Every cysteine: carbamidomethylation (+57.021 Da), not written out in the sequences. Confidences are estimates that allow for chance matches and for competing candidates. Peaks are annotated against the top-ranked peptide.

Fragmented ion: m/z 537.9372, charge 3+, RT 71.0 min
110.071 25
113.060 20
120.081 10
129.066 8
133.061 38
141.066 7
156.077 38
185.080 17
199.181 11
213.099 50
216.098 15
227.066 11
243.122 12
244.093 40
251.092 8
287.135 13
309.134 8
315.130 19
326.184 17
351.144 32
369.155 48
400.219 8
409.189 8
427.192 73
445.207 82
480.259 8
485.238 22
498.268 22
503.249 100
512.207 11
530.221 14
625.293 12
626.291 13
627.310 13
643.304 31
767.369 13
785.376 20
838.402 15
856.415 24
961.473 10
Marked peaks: {"y2+": 213.099, "b2+": 244.093, "y1+": 156.077, "b6+": 643.304, "immonium H": 110.071, "y9+": 856.415, "y5+": 498.268, "y8+": 785.376, "b3+": 315.130, "y3+": 326.184, "a2+": 216.098, "y9-H2O+": 838.402, "b5+": 530.221, "y6+": 627.310, "a3+": 287.135, "y8-H2O+": 767.369, "b6-H2O+": 625.293, "b2-NH3+": 227.066, "b5-H2O+": 512.207, "int. ASQL": 400.219, "int. AG": 129.066, "y5-H2O+": 480.259}
Interpretation: DQASQLLAGTEATLGH
Estimated probability: 0.99
Mods: none | Elemental formula: C67H110N20O26 | Calculated mass: 1610.7900 Da | Mass error: -0.2 ppm | Explained intensity: 45% | Bonds covered: 11 of 15 | Protein's organism: Homo sapiens | Neutral mass: 1610.790 Da | Order taken from the database: D1-Q2, S4-Q5, G9-T10, A12-T13

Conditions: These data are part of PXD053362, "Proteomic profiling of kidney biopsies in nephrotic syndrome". The specimen is from Homo sapiens. Conditions of this sample: material: laser-microdissected kidney biopsy tissue (FFPE); clinical group: idiopathic nephrotic syndrome. Enzyme used for proteolysis: trypsin. The peptide ions were fragmented by HCD; the mass spectrometer was Orbitrap Exploris 480.